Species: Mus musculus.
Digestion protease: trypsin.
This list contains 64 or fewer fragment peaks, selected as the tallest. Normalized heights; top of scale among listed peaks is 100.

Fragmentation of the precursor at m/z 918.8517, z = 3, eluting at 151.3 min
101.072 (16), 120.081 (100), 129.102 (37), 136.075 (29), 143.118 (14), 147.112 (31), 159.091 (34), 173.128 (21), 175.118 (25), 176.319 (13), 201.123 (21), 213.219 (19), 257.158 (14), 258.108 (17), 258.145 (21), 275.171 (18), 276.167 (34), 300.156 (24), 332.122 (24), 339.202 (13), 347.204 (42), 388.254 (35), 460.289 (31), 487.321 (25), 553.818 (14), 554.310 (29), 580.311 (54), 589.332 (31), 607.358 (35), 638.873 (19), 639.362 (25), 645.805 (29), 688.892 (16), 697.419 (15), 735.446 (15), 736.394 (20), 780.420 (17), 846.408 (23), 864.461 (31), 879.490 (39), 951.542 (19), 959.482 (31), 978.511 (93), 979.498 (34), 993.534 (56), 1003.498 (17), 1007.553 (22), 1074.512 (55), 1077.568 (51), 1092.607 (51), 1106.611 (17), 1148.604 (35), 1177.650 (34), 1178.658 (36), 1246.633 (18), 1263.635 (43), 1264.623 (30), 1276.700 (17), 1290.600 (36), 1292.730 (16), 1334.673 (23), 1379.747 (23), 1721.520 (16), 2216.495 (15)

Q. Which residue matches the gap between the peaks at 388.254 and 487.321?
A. Subtraction gives 99.067, which matches the residue mass of valine (V) (99.068).

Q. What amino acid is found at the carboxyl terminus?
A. It is lysine (K).

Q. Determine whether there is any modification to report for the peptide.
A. No modification to report.

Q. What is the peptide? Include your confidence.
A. GPSPAAVSLGLGVAVVSSLVNGSTFVLQK
ID confidence: high

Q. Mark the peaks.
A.
- y1, 147.112
- y2, 275.171
- y3, 388.254
- y4, 487.321
- y6, 735.446
- y8, 879.490
- y9, 993.534
- y10, 1092.607
- y12, 1292.730
- y13, 1379.747
- b7, 580.311
- b9, 780.420
- b12, 1007.553
- b13, 1106.611
- b14, 1177.650
- b15, 1276.700
- y1-18, 129.102
- y2-18, 257.158
- y2-17, 258.145
- int PAAV, 339.202
- Imm-Q, 101.072
- Imm-F, 120.081
- b14 iso1, 1178.658
Probable co-eluting peptide: APSYGAGELLDFSLADAVNQEFLATR (3+), giving y1 175.118, y2 276.167, y3 347.204, y4 460.289, y5 607.358, y6 736.394, b10 959.482, b11 1074.512, y9 1077.568, y10 1148.604, y11 1263.635, y12 1334.673